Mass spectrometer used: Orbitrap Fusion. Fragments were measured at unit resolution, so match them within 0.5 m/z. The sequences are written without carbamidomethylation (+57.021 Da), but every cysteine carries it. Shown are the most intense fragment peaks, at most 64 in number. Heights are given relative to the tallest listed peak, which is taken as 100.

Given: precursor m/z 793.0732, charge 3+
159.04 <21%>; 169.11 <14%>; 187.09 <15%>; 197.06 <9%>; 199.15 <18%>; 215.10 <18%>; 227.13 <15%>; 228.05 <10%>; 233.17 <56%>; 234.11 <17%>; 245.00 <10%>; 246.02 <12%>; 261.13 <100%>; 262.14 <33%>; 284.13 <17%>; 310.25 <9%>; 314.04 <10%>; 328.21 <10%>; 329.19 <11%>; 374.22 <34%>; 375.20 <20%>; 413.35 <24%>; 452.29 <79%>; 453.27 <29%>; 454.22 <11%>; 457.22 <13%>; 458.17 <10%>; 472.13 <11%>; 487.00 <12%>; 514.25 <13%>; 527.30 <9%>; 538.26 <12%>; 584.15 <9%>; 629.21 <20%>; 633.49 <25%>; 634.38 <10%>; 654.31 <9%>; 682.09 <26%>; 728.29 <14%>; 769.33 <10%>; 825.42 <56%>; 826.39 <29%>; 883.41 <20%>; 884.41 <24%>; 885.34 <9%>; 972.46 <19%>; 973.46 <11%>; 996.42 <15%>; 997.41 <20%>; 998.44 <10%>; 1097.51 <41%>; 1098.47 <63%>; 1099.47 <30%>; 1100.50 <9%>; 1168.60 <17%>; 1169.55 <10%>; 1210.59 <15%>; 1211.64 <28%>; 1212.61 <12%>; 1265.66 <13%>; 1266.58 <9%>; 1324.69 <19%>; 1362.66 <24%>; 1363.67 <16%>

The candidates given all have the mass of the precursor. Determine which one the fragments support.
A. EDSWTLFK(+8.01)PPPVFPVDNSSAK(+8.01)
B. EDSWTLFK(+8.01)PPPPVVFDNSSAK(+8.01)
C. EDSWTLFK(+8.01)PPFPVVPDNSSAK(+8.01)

Result: A, EDSWTLFK(+8.01)PPPVFPVDNSSAK(+8.01).

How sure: 99%
Peak annotations: 514.25 is y5, 629.21 is y6, 728.29 is y7, 825.42 is y8, 413.35 is y8++, 972.46 is y9, 487.00 is y9++, 1168.60 is y11, 1265.66 is y12, 633.49 is y12++, 1362.66 is y13, 682.09 is y13++, 245.00 is b2, 654.31 is b11++, 314.04 is b3-H2O, 997.41 is b8-H2O, 159.04 is imm(W), 826.39 is y8 M+1, 973.46 is y9 M+1, 1169.55 is y11 M+1, 1266.58 is y12 M+1, 1363.67 is y13 M+1